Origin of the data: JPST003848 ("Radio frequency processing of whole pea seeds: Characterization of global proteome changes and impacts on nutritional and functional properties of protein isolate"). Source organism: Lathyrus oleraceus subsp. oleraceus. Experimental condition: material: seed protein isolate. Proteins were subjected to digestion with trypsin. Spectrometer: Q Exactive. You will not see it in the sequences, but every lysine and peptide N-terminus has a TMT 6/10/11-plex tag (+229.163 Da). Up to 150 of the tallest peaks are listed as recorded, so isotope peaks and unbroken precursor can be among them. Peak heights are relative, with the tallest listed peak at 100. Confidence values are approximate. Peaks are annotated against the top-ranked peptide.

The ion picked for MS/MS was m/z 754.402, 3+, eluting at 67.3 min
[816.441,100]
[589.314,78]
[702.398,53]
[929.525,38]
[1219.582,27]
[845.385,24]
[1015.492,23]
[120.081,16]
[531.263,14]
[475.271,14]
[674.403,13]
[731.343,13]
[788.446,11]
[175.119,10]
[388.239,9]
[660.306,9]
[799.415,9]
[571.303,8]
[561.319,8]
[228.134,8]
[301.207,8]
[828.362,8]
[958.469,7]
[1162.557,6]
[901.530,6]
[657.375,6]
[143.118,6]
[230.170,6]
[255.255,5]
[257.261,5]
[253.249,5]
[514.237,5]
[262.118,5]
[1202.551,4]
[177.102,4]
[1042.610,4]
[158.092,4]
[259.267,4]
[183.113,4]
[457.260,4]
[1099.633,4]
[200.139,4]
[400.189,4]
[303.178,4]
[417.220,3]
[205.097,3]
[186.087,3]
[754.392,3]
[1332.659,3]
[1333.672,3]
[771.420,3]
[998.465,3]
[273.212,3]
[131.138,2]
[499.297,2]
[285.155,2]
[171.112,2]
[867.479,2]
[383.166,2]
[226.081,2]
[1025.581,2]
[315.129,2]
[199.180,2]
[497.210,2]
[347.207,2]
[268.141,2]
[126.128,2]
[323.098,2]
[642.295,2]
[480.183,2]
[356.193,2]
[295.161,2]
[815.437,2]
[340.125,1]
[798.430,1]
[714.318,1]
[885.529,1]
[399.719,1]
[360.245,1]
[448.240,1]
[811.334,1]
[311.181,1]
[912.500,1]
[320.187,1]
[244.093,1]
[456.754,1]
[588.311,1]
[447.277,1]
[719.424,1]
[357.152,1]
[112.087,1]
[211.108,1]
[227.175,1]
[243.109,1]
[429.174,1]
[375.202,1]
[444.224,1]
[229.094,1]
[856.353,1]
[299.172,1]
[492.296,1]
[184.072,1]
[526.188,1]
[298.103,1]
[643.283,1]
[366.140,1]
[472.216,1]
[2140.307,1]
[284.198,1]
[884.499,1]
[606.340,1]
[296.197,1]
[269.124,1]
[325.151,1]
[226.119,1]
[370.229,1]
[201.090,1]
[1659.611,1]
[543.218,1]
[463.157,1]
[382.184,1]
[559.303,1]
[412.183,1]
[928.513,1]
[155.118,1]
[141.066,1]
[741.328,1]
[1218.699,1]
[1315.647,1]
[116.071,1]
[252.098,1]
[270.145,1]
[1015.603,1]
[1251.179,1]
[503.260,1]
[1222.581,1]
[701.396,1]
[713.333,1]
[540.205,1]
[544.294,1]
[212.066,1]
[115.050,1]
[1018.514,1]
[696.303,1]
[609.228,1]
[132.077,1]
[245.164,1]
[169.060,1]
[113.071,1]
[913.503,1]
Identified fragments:
imm R-NH3: 112.087
imm F: 120.081
reporter: 126.128
reporter: 131.138
internal LG-CO: 143.118
y1-NH3: 158.092
internal LG: 171.112
y1: 175.119
internal GF-CO: 177.102
internal NA: 186.087
internal LL-CO: 199.180
internal NL-CO: 200.139
internal GF: 205.097
internal EN-H2O: 226.081
internal LL: 227.175
internal NL: 228.134
internal NN: 229.094
intact tag: 230.170
internal NQ: 243.109
internal EN: 244.093
internal GFG: 262.118
a1: 273.212
internal LLG: 284.198
internal GIN: 285.155
internal INA: 299.172
b1: 301.207
y2: 303.178
internal NAE: 315.129
internal GINA: 356.193
internal NNQ: 357.152
a2: 360.245
b2-H2O: 370.229
internal LGFG: 375.202
b2: 388.239
y3: 417.220
internal NAEN: 429.174
a3: 447.277
b3-H2O: 457.260
b3: 475.271
y4-NH3: 514.237
y4: 531.263
a4: 561.319
b4-H2O: 571.303
b4: 589.314
y5-H2O: 642.295
y5-NH3: 643.283
y5: 660.306
a5: 674.403
b5: 702.398
y6-H2O: 713.333
y6-NH3: 714.318
y6: 731.343
a6: 788.446
b6-H2O: 798.430
b6-NH3: 799.415
b6: 816.441
y7-NH3: 828.362
y7: 845.385
a7: 901.530
b7-NH3: 912.500
b7-NH3+i: 913.503
b7: 929.525
y8: 958.469
y9-NH3: 998.465
y9: 1015.492
b8-NH3: 1025.581
b8: 1042.610
b9: 1099.633
y10: 1162.557
y11-NH3: 1202.551
y11: 1219.582
y12-NH3: 1315.647
y12: 1332.659
y12+i: 1333.672
Interpretation: ASSNLNLLGFGINAENNQR (0.99)
Molecular formula: C93[13C]4H158N29[15N]O32
Calculated mass: 2260.1763 Da
Matched intensity: 85%
Bonds covered: 18 of 18
Stretches of unproven order: none